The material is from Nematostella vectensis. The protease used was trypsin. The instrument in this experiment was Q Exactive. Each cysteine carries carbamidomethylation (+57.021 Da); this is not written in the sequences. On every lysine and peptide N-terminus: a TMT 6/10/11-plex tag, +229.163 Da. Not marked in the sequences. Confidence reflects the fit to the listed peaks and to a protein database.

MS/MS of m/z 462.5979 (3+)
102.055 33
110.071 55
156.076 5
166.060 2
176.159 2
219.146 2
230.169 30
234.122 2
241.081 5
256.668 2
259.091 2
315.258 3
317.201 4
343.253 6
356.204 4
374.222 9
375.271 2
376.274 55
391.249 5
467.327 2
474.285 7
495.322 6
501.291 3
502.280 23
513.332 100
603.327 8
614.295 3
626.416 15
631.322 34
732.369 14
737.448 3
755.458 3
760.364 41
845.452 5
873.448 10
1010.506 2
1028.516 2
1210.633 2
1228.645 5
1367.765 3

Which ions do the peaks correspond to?
- 376.27: y(1)
- 513.33: y(2)
- 626.42: y(3)
- 755.46: y(4)
- 317.20: b(1)
- 374.22: b(2)
- 502.28: b(3)
- 631.32: b(4)
- 760.36: b(5)
- 873.45: b(6)
- 1010.51: b(7)
- 495.32: y(2)-H2O
- 737.45: y(4)-H2O
- 614.30: b(4)-NH3
- 474.29: a(3)
- 603.33: a(4)
- 732.37: a(5)
- 845.45: a(6)
- 241.08: int EE-H2O
- 259.09: int EE
- 102.06: immonium E
- 110.07: immonium H
- 230.17: whole tag

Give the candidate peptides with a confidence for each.
1. SGQEELHK - 0.99

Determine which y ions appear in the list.
y1, y2, y3 and y4.

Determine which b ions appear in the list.
b1, b2, b3, b4, b5, b6 and b7.

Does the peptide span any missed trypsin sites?
No missed sites.

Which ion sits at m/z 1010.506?
m/z 1010.506 represents b(7), namely the first 7 residues (SGQEELH), charge 1+.